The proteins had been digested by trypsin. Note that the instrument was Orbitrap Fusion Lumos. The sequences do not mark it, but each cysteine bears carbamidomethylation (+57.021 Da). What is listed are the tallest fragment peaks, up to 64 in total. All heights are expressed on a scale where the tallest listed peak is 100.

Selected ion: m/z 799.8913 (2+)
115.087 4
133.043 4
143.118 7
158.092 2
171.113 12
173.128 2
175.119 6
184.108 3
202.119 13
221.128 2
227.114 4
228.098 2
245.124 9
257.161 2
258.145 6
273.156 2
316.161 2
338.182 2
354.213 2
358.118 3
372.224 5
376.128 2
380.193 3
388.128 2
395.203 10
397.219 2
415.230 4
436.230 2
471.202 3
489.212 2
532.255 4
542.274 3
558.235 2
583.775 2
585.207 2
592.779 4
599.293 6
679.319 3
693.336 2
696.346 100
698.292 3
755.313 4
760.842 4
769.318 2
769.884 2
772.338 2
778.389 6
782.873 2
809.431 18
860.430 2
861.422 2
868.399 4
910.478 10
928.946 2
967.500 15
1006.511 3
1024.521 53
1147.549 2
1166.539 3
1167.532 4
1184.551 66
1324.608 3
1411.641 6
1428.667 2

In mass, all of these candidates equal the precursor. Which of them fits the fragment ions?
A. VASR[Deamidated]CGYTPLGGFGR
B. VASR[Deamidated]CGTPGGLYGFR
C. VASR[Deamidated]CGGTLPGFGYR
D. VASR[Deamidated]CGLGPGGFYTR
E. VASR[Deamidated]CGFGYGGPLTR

VASR[Deamidated]CGGTLPGFGYR, choice C. Matching the b and y ions to the spectrum gives 10 for A, 10 for B, 16 for C, 9 for D and 9 for E.

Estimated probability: 90%
Fragment assignments: 696.346 -> y6 | 1184.551 -> y11 | 1024.521 -> y10 | 809.431 -> y7 | 967.500 -> y9 | 171.113 -> b2 | 395.203 -> y3 | 910.478 -> y8 | 245.124 -> int(SR[Deamidated]) | 143.118 -> a2 | 258.145 -> b3 | 599.293 -> y5 | 175.119 -> y1 | 1411.641 -> y13-NH3 | 227.114 -> int(SR[Deamidated]-H2O) | 1167.532 -> y11-NH3 | 415.230 -> b4 | 133.043 -> C(cam) immonium | 592.779 -> y11++ | 1166.539 -> y11-H2O | 1324.608 -> y12-NH3 | 679.319 -> y6-NH3 | 1006.511 -> y10-H2O | 542.274 -> y4 | 583.775 -> y11-H2O++ | 316.161 -> int(ASR[Deamidated]) | 376.128 -> int(CGGT) | 772.338 -> b8-H2O | 397.219 -> b4-H2O | 558.235 -> b5-NH3 | 1428.667 -> y13 | 338.182 -> y2 | 158.092 -> y1-NH3